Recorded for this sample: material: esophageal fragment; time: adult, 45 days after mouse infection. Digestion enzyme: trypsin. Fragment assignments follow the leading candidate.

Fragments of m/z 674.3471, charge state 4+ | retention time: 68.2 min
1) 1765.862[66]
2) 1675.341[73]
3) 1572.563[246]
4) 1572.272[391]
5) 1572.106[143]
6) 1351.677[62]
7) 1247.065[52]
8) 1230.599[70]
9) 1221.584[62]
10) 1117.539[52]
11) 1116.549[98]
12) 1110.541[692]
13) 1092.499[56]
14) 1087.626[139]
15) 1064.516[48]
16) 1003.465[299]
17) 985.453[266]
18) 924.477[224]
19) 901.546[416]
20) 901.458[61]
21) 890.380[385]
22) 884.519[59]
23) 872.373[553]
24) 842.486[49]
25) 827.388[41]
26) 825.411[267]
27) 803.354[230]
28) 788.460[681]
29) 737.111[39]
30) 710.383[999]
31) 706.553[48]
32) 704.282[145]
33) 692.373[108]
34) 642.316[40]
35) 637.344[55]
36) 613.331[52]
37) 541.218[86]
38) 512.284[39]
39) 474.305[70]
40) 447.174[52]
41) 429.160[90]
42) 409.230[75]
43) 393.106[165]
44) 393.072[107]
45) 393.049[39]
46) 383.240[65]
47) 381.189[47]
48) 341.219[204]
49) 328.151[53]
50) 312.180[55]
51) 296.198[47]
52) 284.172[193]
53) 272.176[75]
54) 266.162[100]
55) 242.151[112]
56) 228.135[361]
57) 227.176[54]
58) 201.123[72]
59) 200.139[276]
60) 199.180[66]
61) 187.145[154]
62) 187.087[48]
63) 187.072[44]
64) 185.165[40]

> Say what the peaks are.
| m/z | ion |
|---|---|
| 284.172 | y2 |
| 383.240 | y3 |
| 512.284 | y4 |
| 613.331 | y5 |
| 710.383 | y6 |
| 825.411 | y7 |
| 924.477 | y8 |
| 1110.541 | y10 |
| 1351.677 | y12 |
| 381.189 | b4 |
| 541.218 | b5 |
| 704.282 | b6 |
| 803.354 | b7 |
| 890.380 | b8 |
| 1003.465 | b9 |
| 1116.549 | b10 |
| 1230.599 | b11 |
| 266.162 | y2-H2O |
| 692.373 | y6-H2O |
| 1221.584 | y11-NH3 |
| 872.373 | b8-H2O |
| 985.453 | b9-H2O |
| 187.072 | int. GE |
| 199.180 | int. IL-CO |
| 200.139 | int. LN-CO |
| 201.123 | int. SI |
| 227.176 | int. IL |
| 228.135 | int. LN |
| 242.151 | int. IQ |
| 328.151 | int. PTE |
| 341.219 | int. ILN |

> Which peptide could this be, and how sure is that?
GVSHC(+57.02)YVSILNIIQGEVDPTEVHK (prob. 99%)

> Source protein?
Tubulin gamma chain (A0A3Q0KEB3), residues 294 to 317.

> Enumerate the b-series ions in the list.
b4, b5, b6, b7, b8, b9, b10 and b11.